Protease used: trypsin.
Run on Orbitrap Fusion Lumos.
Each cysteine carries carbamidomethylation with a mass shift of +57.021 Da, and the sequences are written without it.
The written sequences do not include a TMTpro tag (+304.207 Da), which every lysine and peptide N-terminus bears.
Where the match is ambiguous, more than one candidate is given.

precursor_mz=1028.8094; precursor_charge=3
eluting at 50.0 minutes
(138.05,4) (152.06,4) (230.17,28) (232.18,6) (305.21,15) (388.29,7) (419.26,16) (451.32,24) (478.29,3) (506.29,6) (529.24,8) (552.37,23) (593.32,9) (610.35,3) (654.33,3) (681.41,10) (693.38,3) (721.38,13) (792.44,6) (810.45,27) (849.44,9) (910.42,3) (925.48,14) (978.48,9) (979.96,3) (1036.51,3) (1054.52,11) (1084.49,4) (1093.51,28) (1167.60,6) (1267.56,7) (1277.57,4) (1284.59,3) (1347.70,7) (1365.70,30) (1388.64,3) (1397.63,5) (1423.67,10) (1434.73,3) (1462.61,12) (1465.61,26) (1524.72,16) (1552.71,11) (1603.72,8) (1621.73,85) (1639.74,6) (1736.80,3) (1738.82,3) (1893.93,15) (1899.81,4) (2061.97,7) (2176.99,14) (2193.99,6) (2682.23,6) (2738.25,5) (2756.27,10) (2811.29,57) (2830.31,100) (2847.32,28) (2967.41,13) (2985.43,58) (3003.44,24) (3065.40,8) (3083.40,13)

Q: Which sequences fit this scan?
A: {"NSSQQEDSSRES[+79.9663]PTLEDEETK": "good", "NSSQQEDSSRESPT[+79.9663]LEDEETK": "speculative"}
The site of the modification is ambiguous.

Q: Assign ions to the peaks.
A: 1621.73 b(12)-H3PO4, 1365.70 y(9), 1093.51 b(7), 810.45 y(4), 451.32 y(1), 552.37 y(2), 419.26 b(1), 1524.72 a(11), 305.21 whole tag, 1893.93 y(14)-H3PO4, 2176.99 b(17)-H3PO4, 925.48 y(5), 721.38 b(4), 1552.71 b(11), 1054.52 y(6), 681.41 y(3), 1423.67 b(10), 978.48 b(6), 849.44 b(5), 593.32 b(3), 2061.97 b(16)-H3PO4, 1347.70 y(9)-H2O, 506.29 b(2), 792.44 y(4)-H2O, 1167.60 y(7), 1899.81 b(14)-H2O, 478.29 a(2), 1284.59 y(20)-H3PO4++, 1434.73 y(10)-H3PO4, 693.38 a(4), 910.42 b(14)-H3PO4++, 1036.51 y(6)-H2O

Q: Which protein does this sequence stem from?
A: Remodeling and spacing factor 1 (Rsf1, E9PWW9), residues 221 to 241.

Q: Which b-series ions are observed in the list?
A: b1, b2, b3, b4, b5, b6, b7, b10 and b11.

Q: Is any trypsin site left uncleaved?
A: The count is 1, after R10.

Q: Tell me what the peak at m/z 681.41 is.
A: m/z 681.41 is assigned as y(3), that is, the last 3 residues (ETK), charge 1+.